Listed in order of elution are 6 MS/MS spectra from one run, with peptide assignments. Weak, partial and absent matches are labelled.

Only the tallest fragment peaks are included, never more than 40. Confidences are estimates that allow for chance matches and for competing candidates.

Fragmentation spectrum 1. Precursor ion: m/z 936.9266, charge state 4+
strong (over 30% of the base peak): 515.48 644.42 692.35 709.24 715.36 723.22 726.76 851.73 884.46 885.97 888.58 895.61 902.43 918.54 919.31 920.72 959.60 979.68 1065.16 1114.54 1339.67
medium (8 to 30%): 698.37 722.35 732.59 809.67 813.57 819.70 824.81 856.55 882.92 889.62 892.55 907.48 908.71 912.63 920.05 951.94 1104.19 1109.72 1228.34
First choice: WEDTVEKDQELAQESPPGM[+15.9949]AGVENEDEAELNLR (tentative, 60%); none of these (tentative, 40%)
Peak assignments:
mz,ion
515.48,y(4)
644.42,y(5)
715.36,y(6)
723.22,b(12)++
851.73,b(14)++
888.58,b(7)
889.62,b(7) iso1
959.60,y(8)
1114.54,b(9)-NH3

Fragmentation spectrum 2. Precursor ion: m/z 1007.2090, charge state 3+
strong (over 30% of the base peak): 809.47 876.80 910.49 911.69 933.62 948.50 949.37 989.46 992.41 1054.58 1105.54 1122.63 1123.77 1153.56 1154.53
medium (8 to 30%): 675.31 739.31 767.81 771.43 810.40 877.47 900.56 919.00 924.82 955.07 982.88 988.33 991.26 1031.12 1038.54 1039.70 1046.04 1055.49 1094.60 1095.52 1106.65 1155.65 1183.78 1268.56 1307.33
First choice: LKNQMAEPLPPEPPAVPSEAELQHLRK (fairly confident, 90%)
Calculated monoisotopic mass: 3018.5961 Da
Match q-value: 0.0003
Peak assignments:
mz,ion
739.31,y(13)++
949.37,y(17)++ or b(18)++
1054.58,y(19)++
1122.63,b(10)
1268.56,y(23)++

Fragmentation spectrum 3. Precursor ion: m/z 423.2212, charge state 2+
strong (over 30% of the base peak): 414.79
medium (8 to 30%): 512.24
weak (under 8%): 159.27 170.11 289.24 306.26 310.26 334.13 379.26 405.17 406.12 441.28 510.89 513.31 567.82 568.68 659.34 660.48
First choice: DADIVQGK (tentative, 50%); none of these (tentative, 50%)
Peak assignments:
mz,ion
659.34,y(6)
660.48,y(6) iso1

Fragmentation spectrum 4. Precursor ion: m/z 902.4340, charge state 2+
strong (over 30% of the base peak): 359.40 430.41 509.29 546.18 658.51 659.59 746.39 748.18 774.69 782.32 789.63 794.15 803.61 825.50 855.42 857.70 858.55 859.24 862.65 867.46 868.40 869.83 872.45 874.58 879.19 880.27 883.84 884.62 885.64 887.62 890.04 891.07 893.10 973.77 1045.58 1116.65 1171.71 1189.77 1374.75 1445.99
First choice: RLFVENDSPSDGGTPGR (fairly confident, 90%)
Calculated monoisotopic mass: 1802.8547 Da
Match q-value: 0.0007
Peak assignments:
mz,ion
430.41,y(4)
746.39,y(8)
874.58,b(7)
1045.58,y(11)
1374.75,b(13)

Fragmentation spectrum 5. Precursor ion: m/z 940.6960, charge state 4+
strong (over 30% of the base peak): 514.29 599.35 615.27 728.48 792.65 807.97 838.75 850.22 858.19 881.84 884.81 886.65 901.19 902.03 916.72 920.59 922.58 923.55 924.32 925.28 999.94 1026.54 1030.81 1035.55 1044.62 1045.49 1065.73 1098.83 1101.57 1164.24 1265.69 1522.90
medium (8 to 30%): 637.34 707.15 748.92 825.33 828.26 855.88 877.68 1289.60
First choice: GTPPDMPVFTEQMQIQQEQLDSVMDWLTNQPR (tentative, 60%); none of these (tentative, 40%)
Peak assignments:
mz,ion
514.29,y(4)
599.35,b(6)
615.27,y(5)
728.48,y(6)
901.19,b(16)++
916.72,y(15)++
1044.62,y(17)++

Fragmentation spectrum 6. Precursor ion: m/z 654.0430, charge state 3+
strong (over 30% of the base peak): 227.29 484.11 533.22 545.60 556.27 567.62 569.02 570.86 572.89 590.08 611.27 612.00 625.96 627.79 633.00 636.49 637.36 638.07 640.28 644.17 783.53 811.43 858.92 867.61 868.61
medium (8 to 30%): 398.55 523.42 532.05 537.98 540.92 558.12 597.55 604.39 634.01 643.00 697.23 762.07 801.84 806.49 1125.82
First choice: GDAAKLRALLWTPPPTPR (tentative, 45%); IGTGFGLGIVFSLTFFKR (doubtful, 10%); none of these (tentative, 45%)
More than one peptide fits the precursor and some of the fragments.
Peak assignments under the best match:
mz,ion
533.22,y(9)++
556.27,b(6)
567.62,y(5)
697.23,b(13)++
783.53,b(8)
858.92,y(15)++

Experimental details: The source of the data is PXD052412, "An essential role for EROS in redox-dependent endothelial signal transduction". Sample species: Homo sapiens. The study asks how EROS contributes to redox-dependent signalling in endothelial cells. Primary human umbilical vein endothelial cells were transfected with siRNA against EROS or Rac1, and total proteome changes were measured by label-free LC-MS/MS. Conditions of this sample: strain: HUVEC; material: cells. The peptides come from proteins digested with trypsin. Instrument: LTQ Orbitrap Elite, CID. The fragment scans are low resolution (about ±0.5 m/z).